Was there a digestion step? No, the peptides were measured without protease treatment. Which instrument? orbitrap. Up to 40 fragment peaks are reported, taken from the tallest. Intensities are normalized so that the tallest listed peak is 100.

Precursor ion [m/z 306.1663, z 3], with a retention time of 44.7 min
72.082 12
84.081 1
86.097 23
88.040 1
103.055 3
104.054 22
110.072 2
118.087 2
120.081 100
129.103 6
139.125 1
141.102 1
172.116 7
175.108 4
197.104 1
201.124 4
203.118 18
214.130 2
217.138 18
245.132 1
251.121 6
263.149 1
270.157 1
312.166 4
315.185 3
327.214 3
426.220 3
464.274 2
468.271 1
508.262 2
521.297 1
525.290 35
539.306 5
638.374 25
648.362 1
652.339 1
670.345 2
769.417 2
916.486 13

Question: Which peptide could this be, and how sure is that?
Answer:
1. FMLGRHGV (secure)

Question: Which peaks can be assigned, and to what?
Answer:
ion	m/z
y1	118.09
y2	175.11
y3	312.17
y4	468.27
y5	525.29
y5++	263.15
y6	638.37
y7	769.42
y5-NH3	508.26
a2	251.12
precursor	916.49
internal GR	214.13
internal ML-CO	217.14
internal ML	245.13
internal LGR	327.21
internal LGRH	464.27
immonium V	72.08
immonium L/I	86.10
immonium M	104.05
immonium H	110.07
immonium F	120.08

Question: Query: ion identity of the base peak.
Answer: The annotation at m/z 120.081 is immonium F, which stands for the immonium ion of phenylalanine.

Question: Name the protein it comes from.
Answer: 26S proteasome non-ATPase regulatory subunit 2 (PSMD2, Q13200), residues 296 to 303.

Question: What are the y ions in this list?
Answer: y1, y2, y3, y4, y5, y6 and y7.

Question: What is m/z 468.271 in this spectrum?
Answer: For m/z 468.271, the assignment is y4: the last 4 residues (RHGV), charge 1+.